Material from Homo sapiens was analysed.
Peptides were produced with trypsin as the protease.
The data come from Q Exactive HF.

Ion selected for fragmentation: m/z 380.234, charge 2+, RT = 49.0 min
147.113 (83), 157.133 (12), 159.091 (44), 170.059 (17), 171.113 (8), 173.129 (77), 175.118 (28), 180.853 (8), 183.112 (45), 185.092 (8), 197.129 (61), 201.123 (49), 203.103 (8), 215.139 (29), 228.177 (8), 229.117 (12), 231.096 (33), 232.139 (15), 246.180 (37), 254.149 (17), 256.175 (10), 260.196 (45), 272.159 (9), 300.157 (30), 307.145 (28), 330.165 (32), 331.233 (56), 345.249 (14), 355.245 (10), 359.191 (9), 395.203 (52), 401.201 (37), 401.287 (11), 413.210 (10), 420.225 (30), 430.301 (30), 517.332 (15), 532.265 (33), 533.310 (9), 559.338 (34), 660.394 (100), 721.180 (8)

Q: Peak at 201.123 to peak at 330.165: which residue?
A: The two peaks differ by 129.042; this matches glutamate (E), residue mass 129.043.

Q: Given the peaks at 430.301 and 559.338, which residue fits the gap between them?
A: The residue matching the gap of 129.037 is glutamate (E), residue mass 129.043.

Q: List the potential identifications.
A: VTEVALK, confident

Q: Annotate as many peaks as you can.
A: y(1) 147.113, VA internal 171.113, a(2) 173.129, b(2)-H2O 183.112, b(2) 201.123, TE-CO internal 203.103, EV internal 229.117, TE internal 231.096, y(2) 260.196, EVA internal 300.157, b(3) 330.165, y(3) 331.233, TEVA internal 401.201, y(4) 430.301, y(5) 559.338, y(6) 660.394

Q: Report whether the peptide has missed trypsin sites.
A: No site was missed.

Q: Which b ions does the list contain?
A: b2 and b3.

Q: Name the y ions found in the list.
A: y1, y2, y3, y4, y5 and y6.

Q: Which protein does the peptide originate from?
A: A-kinase anchor protein 12 (AKAP12, Q02952), residues 1299 to 1305.